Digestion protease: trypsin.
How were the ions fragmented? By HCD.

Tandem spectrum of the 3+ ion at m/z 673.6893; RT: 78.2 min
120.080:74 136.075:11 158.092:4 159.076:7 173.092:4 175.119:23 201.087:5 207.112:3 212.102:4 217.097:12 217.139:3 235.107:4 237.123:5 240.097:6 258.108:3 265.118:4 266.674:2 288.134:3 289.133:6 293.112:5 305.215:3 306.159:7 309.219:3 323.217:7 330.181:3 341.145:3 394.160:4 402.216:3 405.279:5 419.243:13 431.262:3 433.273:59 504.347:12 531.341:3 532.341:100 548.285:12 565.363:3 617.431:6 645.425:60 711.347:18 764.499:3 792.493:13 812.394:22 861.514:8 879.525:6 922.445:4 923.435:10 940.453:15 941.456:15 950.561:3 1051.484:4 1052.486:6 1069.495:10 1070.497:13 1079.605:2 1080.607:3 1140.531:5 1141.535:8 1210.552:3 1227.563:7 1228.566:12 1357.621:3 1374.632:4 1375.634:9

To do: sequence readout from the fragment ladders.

Precursor m/z 673.6893 at 3+ works out to 2018.046 Da neutral mass.

y ladder from the C-terminus, baseline water + proton = 19.018:
y1 175.119: +156.101 = R
y2 306.159: +131.040 = M
y3 419.243: +113.084 = L/I
y4 548.285: +129.042 = E
y5 711.347: +163.062 = Y
y6 812.394: +101.047 = T
y7 940.453: +128.059 = Q
y8 1069.495: +129.042 = E
y9 1140.531: +71.036 = A
y10 1227.563: +87.032 = S
y11 1374.632: +147.069 = F
Last y ion to MH+: 644.42 = a stretch of undetermined residues

b series from the N-terminal end, starting value H+ (1.007):
b1 433.273: +432.266 = Q with the terminal +304.21
b2 532.341: +99.068 = V
b3 645.425: +113.084 = L/I
b4 792.493: +147.068 = F
b5 879.525: +87.032 = S
b6 950.561: +71.036 = A
b7 1079.605: +129.044 = E

The spectrum is assigned to [TMTpro]-QVIFSAEQTYELMR, calculated mass 2018.047 Da. Caveat: nothing in these steps tells L from I.

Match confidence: confident, 99%
Peaks accounted for: immonium F at 120.08, immonium Y at 136.08, y1-NH3 at 158.09, SA internal at 159.08, AE-CO internal at 173.09, y1 at 175.12, AE internal at 201.09, FS-CO internal at 207.11, FS-H2O internal at 217.10, FS internal at 235.11, TY-CO internal at 237.12, EQ-H2O internal at 240.10, EQ internal at 258.11, TY internal at 265.12, y2-NH3 at 289.13, YE internal at 293.11, intact tag at 305.22, y2 at 306.16, TYE internal at 394.16, y3-NH3 at 402.22, a1 at 405.28, y3 at 419.24, b1 at 433.27, a2 at 504.35, b2 at 532.34, y4 at 548.29, a3 at 617.43, b3 at 645.43, y5 at 711.35, a4 at 764.50, b4 at 792.49, y6 at 812.39, b5-H2O at 861.51, b5 at 879.53, y7-H2O at 922.45, y7-NH3 at 923.44, y7 at 940.45, y7 M+1 at 941.46, b6 at 950.56, y8-H2O at 1051.48, y8 at 1069.50, y8 M+1 at 1070.50, b7 at 1079.61, b7 M+1 at 1080.61, y9 at 1140.53, y10 at 1227.56, y11 at 1374.63